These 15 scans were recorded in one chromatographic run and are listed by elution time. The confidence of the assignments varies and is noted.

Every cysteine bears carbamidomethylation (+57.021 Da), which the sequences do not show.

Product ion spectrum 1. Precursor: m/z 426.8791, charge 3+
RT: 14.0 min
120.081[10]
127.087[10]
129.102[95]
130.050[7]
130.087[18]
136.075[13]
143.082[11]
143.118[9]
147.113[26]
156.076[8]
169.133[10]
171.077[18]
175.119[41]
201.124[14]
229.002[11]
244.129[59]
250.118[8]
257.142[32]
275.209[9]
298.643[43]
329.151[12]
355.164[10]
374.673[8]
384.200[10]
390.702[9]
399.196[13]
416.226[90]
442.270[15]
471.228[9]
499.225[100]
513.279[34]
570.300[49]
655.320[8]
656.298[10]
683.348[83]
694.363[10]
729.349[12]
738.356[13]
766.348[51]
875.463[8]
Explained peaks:
* 175.119 = y1 +R
* 416.226 = b4
* 513.279 = b5 +P
* 257.142 = b5²⁺
* 399.196 = b4-NH3
Possible peptides:
* SRATPPHQGGDR, probability 30%

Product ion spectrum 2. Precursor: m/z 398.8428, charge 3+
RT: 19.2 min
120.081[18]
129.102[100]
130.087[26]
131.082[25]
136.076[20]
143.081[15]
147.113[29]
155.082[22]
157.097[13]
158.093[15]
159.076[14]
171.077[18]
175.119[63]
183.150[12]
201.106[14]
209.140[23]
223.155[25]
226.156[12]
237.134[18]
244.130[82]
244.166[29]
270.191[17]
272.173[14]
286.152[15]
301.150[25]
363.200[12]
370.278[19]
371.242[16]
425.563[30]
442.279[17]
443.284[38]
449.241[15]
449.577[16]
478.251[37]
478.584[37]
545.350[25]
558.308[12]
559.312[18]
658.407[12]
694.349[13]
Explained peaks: no assignments
Possible peptides: no confident match

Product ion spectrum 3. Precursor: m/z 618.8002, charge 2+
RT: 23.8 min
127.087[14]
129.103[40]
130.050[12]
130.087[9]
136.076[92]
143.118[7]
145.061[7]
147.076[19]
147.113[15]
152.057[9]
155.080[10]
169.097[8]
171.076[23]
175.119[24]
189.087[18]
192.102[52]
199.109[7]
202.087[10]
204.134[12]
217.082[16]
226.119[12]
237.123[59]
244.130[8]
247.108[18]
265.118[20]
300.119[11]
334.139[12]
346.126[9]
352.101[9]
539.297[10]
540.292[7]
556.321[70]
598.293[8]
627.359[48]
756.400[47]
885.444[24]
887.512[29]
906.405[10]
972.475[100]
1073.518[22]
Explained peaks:
* 175.119 = y1 +R
* 556.321 = y5
* 627.359 = y6 +A
* 756.400 = y7 +E
* 885.444 = y8 +E
* 972.475 = y9 +S
* 1073.518 = y10 +T
* 265.118 = b2 +YT
* 539.297 = y5-NH3
* 247.108 = b2-H2O
* 334.139 = b3-H2O
* 237.123 = a2
* 169.097 = int. AP
* 171.076 = int. TS-H2O
* 189.087 = int. TS
* 217.082 = int. SE
* 226.119 = int. PQ
* 346.126 = int. SEE
* 136.076 = imm Y
Possible peptides:
* YTSEEAPQGVR, probability 99%

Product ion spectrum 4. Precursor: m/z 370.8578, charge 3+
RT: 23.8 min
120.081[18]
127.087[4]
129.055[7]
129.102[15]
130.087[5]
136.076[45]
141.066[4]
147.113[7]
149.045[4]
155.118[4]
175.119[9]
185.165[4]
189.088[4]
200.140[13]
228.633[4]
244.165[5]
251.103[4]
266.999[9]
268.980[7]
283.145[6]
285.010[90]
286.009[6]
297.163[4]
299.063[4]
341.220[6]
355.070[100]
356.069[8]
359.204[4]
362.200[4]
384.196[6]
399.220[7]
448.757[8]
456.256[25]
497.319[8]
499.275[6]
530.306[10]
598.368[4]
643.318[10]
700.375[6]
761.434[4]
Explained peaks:
* 175.119 = y1 +R
* 497.319 = y4 +PKP
* 598.368 = y5 +T
* 761.434 = y6 +Y
* 136.076 = imm Y
Possible peptides:
* ADYYTPKPR, probability 75%

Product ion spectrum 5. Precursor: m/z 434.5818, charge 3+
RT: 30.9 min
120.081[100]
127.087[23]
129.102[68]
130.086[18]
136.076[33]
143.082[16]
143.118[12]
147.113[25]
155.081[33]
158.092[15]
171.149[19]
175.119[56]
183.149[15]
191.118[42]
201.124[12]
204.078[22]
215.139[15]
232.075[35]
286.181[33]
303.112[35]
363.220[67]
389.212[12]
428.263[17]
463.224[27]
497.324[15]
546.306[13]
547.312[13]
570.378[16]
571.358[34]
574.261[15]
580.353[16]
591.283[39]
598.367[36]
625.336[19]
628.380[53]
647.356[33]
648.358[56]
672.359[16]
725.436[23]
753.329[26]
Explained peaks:
* 175.119 = y1 +R
* 463.224 = y5
* 591.283 = y6 +Q
* 497.324 = b4
* 598.367 = b5 +T
* 158.092 = y1-NH3
* 574.261 = y6-NH3
* 127.087 = b2-NH3²⁺
* 580.353 = b5-H2O
Possible peptides:
* RLINTLQGSGSR, probability 90%

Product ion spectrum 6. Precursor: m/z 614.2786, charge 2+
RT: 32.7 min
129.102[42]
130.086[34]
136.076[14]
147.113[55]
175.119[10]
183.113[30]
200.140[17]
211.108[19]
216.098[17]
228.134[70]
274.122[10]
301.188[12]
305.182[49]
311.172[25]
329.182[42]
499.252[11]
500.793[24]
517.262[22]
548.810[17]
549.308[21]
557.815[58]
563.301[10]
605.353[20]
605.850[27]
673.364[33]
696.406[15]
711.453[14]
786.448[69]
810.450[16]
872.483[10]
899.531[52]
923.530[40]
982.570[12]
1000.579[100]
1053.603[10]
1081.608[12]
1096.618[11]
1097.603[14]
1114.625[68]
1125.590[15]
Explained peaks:
* 147.113 = y1 +K
* 301.188 = y3 +PG
* 274.122 = b2 +IC
* 129.102 = y1-H2O
* 130.086 = y1-NH3
* 136.076 = imm Y
Possible peptides:
* ICVYCGSSPGK, probability 25%

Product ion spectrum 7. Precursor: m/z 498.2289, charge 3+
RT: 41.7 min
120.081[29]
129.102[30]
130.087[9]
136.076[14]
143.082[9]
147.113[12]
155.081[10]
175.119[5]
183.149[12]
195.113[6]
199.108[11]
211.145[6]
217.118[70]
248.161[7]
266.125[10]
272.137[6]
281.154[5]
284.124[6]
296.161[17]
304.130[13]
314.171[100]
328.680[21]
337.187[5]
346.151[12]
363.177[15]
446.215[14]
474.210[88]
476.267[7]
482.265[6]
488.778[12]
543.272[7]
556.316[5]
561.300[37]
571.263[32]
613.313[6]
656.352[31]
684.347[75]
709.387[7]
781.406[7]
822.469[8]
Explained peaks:
* 147.113 = y1 +K
* 129.102 = y1-H2O
* 130.087 = y1-NH3
* 120.081 = imm F
* 136.076 = imm Y
Possible peptides:
* FRNYESDVDGYK, probability 60%

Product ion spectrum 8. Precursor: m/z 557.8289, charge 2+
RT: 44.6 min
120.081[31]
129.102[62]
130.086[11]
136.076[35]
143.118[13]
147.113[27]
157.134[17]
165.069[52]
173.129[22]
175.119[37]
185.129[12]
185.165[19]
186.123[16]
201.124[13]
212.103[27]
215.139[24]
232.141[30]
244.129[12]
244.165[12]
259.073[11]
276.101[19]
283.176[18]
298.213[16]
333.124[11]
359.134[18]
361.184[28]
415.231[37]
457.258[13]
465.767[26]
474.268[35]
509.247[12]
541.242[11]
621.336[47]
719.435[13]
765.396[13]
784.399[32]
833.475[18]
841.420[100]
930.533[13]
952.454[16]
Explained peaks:
* 147.113 = y1 +K
* 719.435 = y7
* 833.475 = y8 +N
* 930.533 = y9 +P
* 465.767 = y9²⁺
* 185.129 = b2 +IA
* 129.102 = y1-H2O
* 130.086 = y1-NH3
* 186.123 = y2-H2O
* 457.258 = y9-NH3²⁺
* 157.134 = a2
Possible peptides:
* IAPNTTISLGK, probability 85%
Probably mixed in: M(ox)QGYFIEGR, charge 2, m/z 558.76; its peaks: y1 175.119, y2 232.141, b2 276.101, b3 333.124, y3 361.184, y4 474.268, y5 621.336, y6 784.399, y7 841.420

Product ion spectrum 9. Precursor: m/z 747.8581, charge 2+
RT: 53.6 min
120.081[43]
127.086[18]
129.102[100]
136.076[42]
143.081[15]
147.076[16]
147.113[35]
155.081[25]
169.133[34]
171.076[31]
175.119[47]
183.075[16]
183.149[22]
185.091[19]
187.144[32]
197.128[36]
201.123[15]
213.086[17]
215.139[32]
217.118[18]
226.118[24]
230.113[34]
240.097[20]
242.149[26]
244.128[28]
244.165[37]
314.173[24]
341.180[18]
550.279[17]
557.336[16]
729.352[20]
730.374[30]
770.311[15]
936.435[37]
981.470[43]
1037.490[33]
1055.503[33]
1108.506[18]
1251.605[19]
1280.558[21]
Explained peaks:
* 175.119 = y1 +R
* 550.279 = y4 +PFM
* 936.435 = y8
* 1037.490 = y9 +T
* 1108.506 = y10 +A
* 1280.558 = y12 +GD
* 215.139 = b2 +LT
* 197.128 = b2-H2O
* 187.144 = a2
* 244.165 = a3
* 230.113 = int. ATG
* 120.081 = imm F
Possible peptides:
* LTGDATGTNNPFMR, probability 90%

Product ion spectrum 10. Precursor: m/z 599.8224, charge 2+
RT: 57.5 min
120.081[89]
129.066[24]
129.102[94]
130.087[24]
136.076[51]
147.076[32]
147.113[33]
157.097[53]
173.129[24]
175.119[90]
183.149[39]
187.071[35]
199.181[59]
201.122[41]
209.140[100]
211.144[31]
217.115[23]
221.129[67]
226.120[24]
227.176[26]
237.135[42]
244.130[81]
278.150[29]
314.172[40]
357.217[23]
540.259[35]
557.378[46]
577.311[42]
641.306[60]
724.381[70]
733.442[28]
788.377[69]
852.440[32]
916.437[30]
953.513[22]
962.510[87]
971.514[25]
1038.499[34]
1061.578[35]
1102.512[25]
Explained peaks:
* 175.119 = y1 +R
* 733.442 = y6
* 962.510 = y8 +ND
* 1061.578 = y9 +V
* 237.135 = b2 +HV
* 209.140 = a2
* 120.081 = imm F
Possible peptides:
* HVNDALFNLR, probability 75%

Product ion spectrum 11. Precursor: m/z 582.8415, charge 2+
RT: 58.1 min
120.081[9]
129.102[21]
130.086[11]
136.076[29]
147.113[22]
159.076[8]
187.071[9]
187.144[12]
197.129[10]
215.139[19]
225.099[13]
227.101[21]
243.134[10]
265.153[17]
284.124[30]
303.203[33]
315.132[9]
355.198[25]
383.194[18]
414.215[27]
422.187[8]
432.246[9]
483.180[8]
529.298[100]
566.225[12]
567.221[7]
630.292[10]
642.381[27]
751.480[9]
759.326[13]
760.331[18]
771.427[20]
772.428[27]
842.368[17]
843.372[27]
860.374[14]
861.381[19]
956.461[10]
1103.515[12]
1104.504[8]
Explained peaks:
* 147.113 = y1 +K
* 751.480 = y6
* 187.071 = b2 +DA
* 315.132 = b3 +Q
* 129.102 = y1-H2O
* 130.086 = y1-NH3
* 159.076 = a2
Possible peptides:
* DAQVLLQHLK, probability 70%
Probably mixed in: YIHSEETLEIPEGVK, charge 3, m/z 581.97; its peaks: y3 303.203, b3 414.215, y4 432.246, y5 529.298, b5 630.292, y6 642.381, b6 759.326, y7 771.427, b7 860.374

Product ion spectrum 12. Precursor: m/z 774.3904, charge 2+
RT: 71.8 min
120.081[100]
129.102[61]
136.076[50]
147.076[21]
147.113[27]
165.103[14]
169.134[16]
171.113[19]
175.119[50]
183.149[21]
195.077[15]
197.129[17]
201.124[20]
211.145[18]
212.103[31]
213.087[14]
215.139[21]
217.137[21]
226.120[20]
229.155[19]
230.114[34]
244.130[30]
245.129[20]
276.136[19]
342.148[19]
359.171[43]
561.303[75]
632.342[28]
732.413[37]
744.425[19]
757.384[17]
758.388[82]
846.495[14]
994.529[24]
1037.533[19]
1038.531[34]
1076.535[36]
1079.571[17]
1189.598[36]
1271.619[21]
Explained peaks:
* 147.113 = y1 +K
* 561.303 = y5
* 632.342 = y6 +A
* 1076.535 = y10
* 212.103 = b2 +NP
* 359.171 = b3 +F
* 129.102 = y1-H2O
* 195.077 = b2-NH3
* 342.148 = b3-NH3
* 226.120 = int. APG
* 120.081 = imm F
* 136.076 = imm Y
Possible peptides:
* NPFIDDTIAPGPYK, probability 90%

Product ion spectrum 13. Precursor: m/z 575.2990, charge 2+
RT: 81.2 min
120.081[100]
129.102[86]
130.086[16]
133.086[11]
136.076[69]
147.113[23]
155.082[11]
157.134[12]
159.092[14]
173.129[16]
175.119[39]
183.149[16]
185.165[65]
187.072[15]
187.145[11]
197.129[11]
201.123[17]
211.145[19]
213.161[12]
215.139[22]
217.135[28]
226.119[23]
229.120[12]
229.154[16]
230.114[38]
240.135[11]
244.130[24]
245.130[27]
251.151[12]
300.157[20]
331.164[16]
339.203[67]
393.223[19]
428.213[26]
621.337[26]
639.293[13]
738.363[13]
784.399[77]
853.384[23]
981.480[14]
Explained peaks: no assignments
Possible peptides: none found

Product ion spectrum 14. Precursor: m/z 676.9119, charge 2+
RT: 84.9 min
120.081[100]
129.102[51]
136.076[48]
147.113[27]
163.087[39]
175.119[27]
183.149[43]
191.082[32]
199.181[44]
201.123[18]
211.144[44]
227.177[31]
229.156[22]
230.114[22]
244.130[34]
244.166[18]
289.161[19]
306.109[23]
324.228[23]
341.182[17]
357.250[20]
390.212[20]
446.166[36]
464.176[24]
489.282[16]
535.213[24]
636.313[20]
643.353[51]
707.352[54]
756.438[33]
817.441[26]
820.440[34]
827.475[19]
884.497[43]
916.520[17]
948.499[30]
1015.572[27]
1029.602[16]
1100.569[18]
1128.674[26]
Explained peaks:
* 147.113 = y1 +K
* 817.441 = y9
* 1029.602 = y11 +LV
* 211.144 = b2 +LP
* 324.228 = b3 +I
* 129.102 = y1-H2O
* 183.149 = a2
Possible peptides:
* LPILVGAIDGVGTK, probability 80%

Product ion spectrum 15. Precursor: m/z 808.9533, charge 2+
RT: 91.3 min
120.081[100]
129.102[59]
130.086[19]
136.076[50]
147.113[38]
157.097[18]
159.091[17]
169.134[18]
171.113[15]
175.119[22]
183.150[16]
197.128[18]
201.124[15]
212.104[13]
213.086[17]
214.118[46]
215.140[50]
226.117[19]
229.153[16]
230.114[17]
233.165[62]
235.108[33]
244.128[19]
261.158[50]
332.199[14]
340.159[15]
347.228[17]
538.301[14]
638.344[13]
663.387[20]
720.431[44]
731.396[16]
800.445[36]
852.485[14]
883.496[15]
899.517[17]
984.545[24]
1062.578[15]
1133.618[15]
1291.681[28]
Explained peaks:
* 147.113 = y1 +K
* 347.228 = y3 +TV
* 720.431 = y6 +PYI
* 883.496 = y7 +Y
* 984.545 = y8 +T
* 261.158 = b2 +LF
* 332.199 = b3 +A
* 129.102 = y1-H2O
* 130.086 = y1-NH3
* 229.153 = y2-NH3
* 233.165 = a2
* 800.445 = parent-NH3²⁺
* 197.128 = int. IT-H2O
* 201.124 = int. SI
* 215.140 = int. IT
* 120.081 = imm F
* 136.076 = imm Y
Possible peptides:
* LFATSITYPYITVK, probability 95%

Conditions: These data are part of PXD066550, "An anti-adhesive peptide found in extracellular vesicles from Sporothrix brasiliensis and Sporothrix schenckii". The biological source of the sample is Sporothrix sp. The proteins were cleaved with trypsin. Mass spectrometer Orbitrap Exploris 480, fragmentation HCD.